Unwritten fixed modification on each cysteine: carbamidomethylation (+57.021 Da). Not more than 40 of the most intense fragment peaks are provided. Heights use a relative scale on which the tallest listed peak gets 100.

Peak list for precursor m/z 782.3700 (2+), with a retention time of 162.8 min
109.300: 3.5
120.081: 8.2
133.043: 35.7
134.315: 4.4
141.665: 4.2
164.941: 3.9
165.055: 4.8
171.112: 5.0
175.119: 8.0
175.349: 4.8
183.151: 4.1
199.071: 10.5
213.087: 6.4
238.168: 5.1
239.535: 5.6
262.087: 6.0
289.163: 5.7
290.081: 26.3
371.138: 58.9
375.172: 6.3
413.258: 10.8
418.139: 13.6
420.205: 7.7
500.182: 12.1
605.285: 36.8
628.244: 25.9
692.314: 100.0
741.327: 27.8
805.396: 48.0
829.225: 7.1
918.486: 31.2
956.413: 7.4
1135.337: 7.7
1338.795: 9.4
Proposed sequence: Q[Deamidated]VCEQLISGQMNR [uncertain, 55%]; alternatively QVCEQLISGQMNR with an M+1 precursor [outside chance, 35%]; alternatively QVCEQ[Deamidated]LISGQMNR [outside chance, 10%]
Species: Homo sapiens
Precursor neutral mass: 1562.725 Da
Fragment ions for the leading candidate: 133.04 = immonium C(cam), 175.12 = y1, 262.09 = int. CE-CO, 289.16 = y2, 290.08 = int. CE, 371.14 = b3-H2O, 418.14 = int. CEQ, 420.21 = y3, 500.18 = b4-H2O, 605.29 = y5, 628.24 = b5-H2O, 692.31 = y6, 741.33 = b6-H2O, 805.40 = y7, 918.49 = y8

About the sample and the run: Sample: Homo sapiens. The sample: material: ectopic endometriotic stromal cells; method: SILAC spike-in standard, Q Exactive LC-MS/MS. The digest was prepared with trypsin. Peptides were fragmented with HCD.